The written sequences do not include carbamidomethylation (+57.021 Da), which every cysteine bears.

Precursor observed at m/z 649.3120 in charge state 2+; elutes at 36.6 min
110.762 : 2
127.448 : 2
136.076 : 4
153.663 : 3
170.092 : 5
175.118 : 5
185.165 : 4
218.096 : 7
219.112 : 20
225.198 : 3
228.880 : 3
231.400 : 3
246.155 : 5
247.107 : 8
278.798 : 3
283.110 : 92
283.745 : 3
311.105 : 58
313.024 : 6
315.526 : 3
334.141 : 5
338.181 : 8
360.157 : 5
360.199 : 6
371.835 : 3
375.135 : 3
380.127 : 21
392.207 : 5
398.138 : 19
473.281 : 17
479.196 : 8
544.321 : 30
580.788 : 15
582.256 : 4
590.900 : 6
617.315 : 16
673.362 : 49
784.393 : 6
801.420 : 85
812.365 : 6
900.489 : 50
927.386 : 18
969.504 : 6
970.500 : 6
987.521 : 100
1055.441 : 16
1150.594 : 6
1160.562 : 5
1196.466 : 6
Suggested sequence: M[+15.9949]YSVQEALNAR
Confidence: 99%
Mods: oxidation on M1 | Calculated mass: 1296.6132 Da | Protein: Cytosolic carboxypeptidase 1 (AGTPBP1, Q9UPW5) | Location: 784-794 | Taxon: Homo sapiens | Stretches of unproven order: none
Fragment ions: Imm-Y at 136.076, y(1) at 175.118, y(2) at 246.155, b(2)-64 at 247.107, a(2) at 283.110, b(2) at 311.105, b(3)-64 at 334.141, y(3) at 360.199, b(3)-18 at 380.127, y(7)-18^2 at 392.207, b(3) at 398.138, y(4) at 473.281, b(4)-18 at 479.196, y(5) at 544.321, prec-64^2 at 617.315, y(6) at 673.362, y(7)-17 at 784.393, y(7) at 801.420, y(8) at 900.489, y(9)-18 at 969.504, y(9)-17 at 970.500, y(9) at 987.521, y(10) at 1150.594

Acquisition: Species: Homo sapiens. The experiment used HCD for fragmentation.